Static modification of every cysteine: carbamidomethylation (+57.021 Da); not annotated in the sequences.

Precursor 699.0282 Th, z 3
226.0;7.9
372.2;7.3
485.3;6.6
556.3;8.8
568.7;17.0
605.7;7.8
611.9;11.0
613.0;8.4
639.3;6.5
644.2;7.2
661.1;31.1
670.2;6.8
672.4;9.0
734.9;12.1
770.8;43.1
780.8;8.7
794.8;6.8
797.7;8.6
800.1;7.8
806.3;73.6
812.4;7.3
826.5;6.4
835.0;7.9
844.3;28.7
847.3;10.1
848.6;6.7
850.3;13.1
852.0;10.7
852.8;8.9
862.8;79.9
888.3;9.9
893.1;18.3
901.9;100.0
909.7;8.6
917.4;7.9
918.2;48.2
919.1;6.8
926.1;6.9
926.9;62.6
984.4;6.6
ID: DKQLAAVFHTHGGPENVKF (confidence 0.99)
Modifications: none | Mass error: -0.9 ppm | Intensity explained: 66% | Precursor neutral mass: 2094.063 Da | Peptide ends: one end was not made by the enzyme | Order taken from the database: V7-F8, H9-T10, G12-E15, K18-F19
Fragment annotation: 226.0 [b2-H2O]; 372.2 [b3]; 485.3 [b4]; 556.3 [b5 or b10(2+)]; 568.7 [b16(3+)]; 611.9 [y11(2+)]; 661.1 [y18(3+)]; 734.9 [y13(2+)]; 770.8 [y14(2+)]; 794.8 [b15(2+)]; 806.3 [y15(2+)]; 847.3 [y8]; 852.0 [b16(2+)]; 862.8 [y16(2+)]; 901.9 [b17(2+)]; 926.9 [y17(2+)]; 984.4 [y9]

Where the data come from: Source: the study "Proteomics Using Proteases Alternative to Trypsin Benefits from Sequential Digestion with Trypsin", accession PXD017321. The sample derives from Schizosaccharomyces pombe OY26. Cells lysed in RIPA with protease inhibitors, short in-gel run on 4-12% Bis-Tris gel, reduction/alkylation, in-gel digestion (AspN or GluC, 16 h), C18 StageTip desalting; nanoLC C18 110 min gradient, Orbitrap Elite, top-20 CID in ion trap. Sample conditions: strain: oy26; material: whole cell lysate; extract: in-gel digest with AspN. Peptides were produced with Asp-N as the protease. Mass spectrometer LTQ Orbitrap Elite, fragmentation CID. Expect fragment mass errors of up to 0.5 m/z.